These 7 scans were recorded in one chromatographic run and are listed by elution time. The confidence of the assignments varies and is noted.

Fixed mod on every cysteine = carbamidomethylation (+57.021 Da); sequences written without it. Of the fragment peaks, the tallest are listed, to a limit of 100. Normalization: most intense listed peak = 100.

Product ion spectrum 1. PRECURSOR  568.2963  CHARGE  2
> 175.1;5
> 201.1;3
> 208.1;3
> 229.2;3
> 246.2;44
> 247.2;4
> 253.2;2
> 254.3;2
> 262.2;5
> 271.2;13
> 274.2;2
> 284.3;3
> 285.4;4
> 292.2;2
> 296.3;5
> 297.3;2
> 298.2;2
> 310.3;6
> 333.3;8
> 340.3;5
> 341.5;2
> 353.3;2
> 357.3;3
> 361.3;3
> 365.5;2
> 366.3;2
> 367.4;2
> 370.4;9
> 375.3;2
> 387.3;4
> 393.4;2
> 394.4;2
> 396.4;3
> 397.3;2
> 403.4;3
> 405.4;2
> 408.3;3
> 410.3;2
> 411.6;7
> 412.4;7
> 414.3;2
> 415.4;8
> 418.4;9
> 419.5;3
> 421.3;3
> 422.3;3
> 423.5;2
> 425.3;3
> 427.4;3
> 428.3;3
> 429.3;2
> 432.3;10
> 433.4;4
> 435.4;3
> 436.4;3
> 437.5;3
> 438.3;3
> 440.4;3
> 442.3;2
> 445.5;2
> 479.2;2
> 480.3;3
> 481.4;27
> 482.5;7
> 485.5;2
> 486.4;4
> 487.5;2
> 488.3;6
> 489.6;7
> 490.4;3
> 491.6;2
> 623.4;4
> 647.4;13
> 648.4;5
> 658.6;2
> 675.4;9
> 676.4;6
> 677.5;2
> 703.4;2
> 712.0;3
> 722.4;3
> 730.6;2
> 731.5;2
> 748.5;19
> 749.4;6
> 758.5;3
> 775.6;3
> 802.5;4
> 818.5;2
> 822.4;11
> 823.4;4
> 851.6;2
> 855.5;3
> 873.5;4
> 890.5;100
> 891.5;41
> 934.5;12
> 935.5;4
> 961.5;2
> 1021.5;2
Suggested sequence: AGREVYVDAR
P(correct): 0.85
Identified fragments: 175.1: y1 | 246.2: y2 | 361.3: y3 | 623.4: y5 | 722.4: y6 | 851.6: y7 | 414.3: b4 | 775.6: b7 | 890.5: b8 | 961.5: b9 | 481.4: b9++ | 758.5: b7-NH3 | 873.5: b8-NH3 | 891.5: b8 M+1

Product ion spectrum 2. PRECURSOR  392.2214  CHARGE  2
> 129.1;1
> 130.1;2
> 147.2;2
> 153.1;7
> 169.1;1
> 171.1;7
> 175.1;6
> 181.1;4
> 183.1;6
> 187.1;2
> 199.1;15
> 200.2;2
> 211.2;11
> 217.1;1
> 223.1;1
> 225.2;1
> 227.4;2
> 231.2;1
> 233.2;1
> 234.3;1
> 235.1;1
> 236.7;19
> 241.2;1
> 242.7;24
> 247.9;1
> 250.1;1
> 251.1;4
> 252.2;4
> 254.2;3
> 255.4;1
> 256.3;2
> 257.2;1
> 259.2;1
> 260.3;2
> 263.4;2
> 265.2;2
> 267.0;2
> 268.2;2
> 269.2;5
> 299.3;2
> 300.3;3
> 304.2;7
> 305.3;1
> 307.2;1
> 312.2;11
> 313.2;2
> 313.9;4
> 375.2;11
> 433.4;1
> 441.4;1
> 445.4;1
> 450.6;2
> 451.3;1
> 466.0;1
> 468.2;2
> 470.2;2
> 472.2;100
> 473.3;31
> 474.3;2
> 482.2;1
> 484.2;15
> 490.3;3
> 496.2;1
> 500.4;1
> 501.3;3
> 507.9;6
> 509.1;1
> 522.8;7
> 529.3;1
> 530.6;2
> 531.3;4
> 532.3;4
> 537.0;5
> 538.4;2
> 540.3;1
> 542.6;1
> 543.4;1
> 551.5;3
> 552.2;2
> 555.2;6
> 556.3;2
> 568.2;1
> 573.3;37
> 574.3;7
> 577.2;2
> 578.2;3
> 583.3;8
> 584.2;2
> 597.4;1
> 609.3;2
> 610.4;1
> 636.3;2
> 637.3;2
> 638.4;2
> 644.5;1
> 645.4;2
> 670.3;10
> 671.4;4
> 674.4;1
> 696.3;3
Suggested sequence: LPTPAER
P(correct): 0.95
Identified fragments: 175.1: y1 | 304.2: y2 | 375.2: y3 | 472.2: y4 | 236.7: y4++ | 573.3: y5 | 670.3: y6 | 211.2: b2 | 312.2: b3 | 555.2: y5-H2O | 183.1: a2 | 473.3: y4 M+1 | 574.3: y5 M+1 | 671.4: y6 M+1

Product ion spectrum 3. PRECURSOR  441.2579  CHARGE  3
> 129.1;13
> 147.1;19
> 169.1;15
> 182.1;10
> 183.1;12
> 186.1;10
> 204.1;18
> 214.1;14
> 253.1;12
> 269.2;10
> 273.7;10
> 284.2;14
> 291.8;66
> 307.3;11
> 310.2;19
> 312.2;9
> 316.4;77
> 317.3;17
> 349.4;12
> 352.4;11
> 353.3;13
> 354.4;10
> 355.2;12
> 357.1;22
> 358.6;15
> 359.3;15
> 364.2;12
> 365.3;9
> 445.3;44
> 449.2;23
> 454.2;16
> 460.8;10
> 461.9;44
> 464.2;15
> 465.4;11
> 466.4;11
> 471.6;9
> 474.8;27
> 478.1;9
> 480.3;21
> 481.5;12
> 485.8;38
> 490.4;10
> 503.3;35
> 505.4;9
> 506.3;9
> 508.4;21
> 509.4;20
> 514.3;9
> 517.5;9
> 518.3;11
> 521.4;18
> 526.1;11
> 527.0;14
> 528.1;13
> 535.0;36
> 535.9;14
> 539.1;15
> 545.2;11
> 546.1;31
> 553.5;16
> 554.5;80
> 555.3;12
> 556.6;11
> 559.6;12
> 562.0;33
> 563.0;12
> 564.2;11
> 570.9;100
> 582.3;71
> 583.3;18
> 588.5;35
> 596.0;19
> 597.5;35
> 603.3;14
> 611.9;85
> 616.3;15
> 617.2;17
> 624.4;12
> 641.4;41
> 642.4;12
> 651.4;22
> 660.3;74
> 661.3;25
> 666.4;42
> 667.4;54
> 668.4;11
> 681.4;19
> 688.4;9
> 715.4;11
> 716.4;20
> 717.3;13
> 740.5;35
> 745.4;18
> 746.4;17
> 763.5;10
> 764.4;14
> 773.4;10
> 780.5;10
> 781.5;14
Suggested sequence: unknown

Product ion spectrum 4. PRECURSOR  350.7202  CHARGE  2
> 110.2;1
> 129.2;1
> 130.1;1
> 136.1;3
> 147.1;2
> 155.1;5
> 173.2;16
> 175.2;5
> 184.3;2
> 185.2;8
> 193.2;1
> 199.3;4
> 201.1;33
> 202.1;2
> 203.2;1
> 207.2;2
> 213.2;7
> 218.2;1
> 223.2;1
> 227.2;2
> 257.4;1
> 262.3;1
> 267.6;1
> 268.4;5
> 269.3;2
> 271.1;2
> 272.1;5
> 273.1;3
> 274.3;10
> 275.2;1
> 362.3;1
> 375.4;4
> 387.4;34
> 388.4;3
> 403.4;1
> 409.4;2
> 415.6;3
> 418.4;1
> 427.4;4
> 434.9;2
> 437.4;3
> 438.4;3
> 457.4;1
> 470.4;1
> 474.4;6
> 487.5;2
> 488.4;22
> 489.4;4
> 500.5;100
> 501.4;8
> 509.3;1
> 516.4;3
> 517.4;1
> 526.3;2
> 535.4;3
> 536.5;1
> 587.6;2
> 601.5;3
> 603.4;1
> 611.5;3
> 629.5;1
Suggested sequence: unknown

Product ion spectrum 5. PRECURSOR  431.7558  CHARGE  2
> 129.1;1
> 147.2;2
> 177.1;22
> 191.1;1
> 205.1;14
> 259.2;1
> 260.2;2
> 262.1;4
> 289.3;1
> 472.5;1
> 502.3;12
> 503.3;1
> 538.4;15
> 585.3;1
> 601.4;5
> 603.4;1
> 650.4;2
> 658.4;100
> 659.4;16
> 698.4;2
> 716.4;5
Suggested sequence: GFGVELLK
P(correct): 0.85
Identified fragments: 147.2: y1 | 260.2: y2 | 502.3: y4 | 601.4: y5 | 658.4: y6 | 205.1: b2 | 262.1: b3 | 716.4: b7 | 129.1: y1-H2O | 585.3: b6-H2O | 698.4: b7-H2O | 177.1: a2 | 503.3: y4 M+1 | 659.4: y6 M+1

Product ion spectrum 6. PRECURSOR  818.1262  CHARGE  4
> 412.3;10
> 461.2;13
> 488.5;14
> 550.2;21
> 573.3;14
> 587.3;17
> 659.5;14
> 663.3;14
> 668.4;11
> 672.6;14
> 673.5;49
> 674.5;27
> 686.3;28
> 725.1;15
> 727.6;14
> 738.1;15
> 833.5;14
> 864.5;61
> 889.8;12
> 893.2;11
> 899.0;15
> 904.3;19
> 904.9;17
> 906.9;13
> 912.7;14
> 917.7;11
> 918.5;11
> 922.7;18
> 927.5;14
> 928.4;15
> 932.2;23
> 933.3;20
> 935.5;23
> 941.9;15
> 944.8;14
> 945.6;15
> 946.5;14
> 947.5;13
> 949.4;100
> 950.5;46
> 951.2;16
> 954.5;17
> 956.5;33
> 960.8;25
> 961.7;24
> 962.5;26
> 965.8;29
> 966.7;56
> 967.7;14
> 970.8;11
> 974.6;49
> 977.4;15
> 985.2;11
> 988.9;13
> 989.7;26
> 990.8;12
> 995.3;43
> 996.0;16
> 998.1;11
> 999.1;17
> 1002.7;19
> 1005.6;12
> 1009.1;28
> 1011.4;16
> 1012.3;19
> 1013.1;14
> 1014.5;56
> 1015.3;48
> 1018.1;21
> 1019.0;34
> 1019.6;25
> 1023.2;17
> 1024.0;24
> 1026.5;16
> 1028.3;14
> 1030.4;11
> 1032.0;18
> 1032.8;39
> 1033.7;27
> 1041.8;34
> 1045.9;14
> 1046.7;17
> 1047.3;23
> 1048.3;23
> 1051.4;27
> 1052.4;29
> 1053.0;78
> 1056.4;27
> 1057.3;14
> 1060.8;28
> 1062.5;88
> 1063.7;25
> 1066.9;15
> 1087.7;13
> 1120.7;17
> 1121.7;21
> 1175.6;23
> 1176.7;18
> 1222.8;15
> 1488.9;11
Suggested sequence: no peptide assigned

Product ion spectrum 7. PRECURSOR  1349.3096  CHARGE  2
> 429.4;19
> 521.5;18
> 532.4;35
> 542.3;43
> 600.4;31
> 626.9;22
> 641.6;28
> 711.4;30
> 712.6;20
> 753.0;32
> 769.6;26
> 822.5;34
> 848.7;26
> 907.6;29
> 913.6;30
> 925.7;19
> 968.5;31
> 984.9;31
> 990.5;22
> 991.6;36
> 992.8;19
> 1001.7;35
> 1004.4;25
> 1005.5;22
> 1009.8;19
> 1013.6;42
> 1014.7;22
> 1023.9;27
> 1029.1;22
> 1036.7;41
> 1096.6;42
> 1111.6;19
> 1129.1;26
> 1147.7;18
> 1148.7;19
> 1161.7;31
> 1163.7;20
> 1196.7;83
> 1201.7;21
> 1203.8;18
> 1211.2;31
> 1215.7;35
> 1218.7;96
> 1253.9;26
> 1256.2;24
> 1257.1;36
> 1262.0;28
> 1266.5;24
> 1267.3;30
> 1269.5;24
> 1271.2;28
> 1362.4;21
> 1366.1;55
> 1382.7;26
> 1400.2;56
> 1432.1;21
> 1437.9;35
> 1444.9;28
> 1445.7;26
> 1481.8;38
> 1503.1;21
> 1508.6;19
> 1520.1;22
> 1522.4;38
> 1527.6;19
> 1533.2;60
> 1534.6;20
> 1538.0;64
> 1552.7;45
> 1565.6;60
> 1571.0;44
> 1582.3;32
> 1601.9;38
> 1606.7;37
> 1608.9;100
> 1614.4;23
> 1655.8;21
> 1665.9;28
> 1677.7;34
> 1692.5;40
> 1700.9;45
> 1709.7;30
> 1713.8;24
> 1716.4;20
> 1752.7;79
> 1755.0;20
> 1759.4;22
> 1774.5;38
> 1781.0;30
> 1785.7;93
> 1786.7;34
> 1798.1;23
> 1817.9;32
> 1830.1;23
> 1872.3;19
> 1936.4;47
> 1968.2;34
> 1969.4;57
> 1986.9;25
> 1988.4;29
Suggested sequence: unknown

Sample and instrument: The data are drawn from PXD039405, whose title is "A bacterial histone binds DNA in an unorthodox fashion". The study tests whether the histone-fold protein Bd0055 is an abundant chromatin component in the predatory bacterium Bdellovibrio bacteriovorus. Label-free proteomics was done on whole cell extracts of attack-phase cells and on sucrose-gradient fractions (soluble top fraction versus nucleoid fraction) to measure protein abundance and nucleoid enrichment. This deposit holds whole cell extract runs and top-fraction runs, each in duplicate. Sample conditions: organism: Bdellovibrio bacteriovorus; material: cells; extract: sucrose gradient top fraction (soluble cytosolic proteins); method: LTQ Orbitrap Velos, CID, 120 min stepped gradient. Proteins were subjected to digestion with trypsin. Which fragmentation method? CID. The fragment scans are low resolution (about ±0.5 m/z).